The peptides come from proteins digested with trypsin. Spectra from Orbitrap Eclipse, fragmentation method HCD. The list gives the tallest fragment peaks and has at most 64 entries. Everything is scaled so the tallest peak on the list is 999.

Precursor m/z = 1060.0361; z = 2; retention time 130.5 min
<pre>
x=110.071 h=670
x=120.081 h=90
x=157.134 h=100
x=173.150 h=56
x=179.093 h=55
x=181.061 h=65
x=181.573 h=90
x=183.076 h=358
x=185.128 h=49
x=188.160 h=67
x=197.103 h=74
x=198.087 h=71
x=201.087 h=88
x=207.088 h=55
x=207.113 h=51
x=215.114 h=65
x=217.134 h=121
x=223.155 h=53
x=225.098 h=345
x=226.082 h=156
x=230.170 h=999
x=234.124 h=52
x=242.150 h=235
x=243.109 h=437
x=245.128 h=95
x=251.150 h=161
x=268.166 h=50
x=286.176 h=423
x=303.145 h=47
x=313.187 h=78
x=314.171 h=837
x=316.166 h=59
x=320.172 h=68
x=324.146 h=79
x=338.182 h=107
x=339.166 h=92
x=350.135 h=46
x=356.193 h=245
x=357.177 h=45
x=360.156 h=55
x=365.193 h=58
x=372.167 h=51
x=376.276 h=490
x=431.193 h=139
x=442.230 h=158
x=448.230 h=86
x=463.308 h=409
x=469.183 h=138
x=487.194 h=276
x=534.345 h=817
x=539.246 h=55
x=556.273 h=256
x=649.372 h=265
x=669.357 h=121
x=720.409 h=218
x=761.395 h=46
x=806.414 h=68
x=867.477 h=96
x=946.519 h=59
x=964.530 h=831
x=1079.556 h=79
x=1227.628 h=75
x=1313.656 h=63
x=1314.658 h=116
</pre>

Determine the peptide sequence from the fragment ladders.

The precursor at m/z 1060.0361 with charge 2+ has a neutral mass of 2118.058 Da.

With water plus a proton (19.018) as the starting point, the y ladder from the C-terminus reads:
y1 376.276: +357.258 = K(+229.16)
y2 463.308: +87.032 = S
y3 534.345: +71.037 = A
y4 649.372: +115.027 = D
y5 720.409: +71.037 = A
y6 867.477: +147.068 = F
y7 964.530: +97.053 = P
y8 1079.556: +115.026 = D
y10 1313.656: +234.100 = a gap (could be A + Y, or F + S, or H + P, in either order)
The gap from the last y ion to the whole peptide (MH+) is 805.41, which corresponds to a gap of unknown composition

b-ion ladder, read starting at the N-terminus, from a single proton (1.007):
b2 201.087: +200.080 = a gap (could be A + E, in either order)
b3 314.171: +113.084 = L/I
b4 442.230: +128.059 = Q
b5 556.273: +114.043 = N
b6 669.357: +113.084 = L/I
b7 806.414: +137.057 = H

What the steps support is <gap 200.080>LQNLH<gap 234.100>DPFADASK[TMT6plex]; they leave the rest open. L stands for leucine or isoleucine, which have the same mass.

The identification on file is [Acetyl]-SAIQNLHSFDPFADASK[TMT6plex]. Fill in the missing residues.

[Acetyl]-SA accounts for the 200.080 gap (calc. 200.080).
SF accounts for the 234.100 gap (calc. 234.100).
Peptide mass: 2118.058 Da (calculated).

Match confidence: 0.99
Annotation: immonium H = 110.071, immonium F = 120.081, int AI-CO = 157.134, b2-H2O = 183.076, int AI = 185.128, int HS-CO = 197.103, b2 = 201.087, int HS-H2O = 207.088, int QN-CO = 215.114, int PF-CO = 217.134, int LH-CO = 223.155, int HS = 225.098, cleaved tag = 230.170, int IQ = 242.150, int QN = 243.109, int PF = 245.128, int LH = 251.150, a3 = 286.176, int AIQ = 313.187, b3 = 314.171, int PFA = 316.166, int LHS-H2O = 320.172, int LHS = 338.182, int SFD = 350.135, int IQN = 356.193, int FDP = 360.156, int NLH = 365.193, int HSF = 372.167, y1 = 376.276, int DPFA = 431.193, b4 = 442.230, y2 = 463.308, int HSFD = 487.194, y3 = 534.345, b5-NH3 = 539.246, b5 = 556.273, y4 = 649.372, b6 = 669.357, y5 = 720.409, b7 = 806.414, y6 = 867.477, y7-H2O = 946.519, y7 = 964.530, y8 = 1079.556, y10 = 1313.656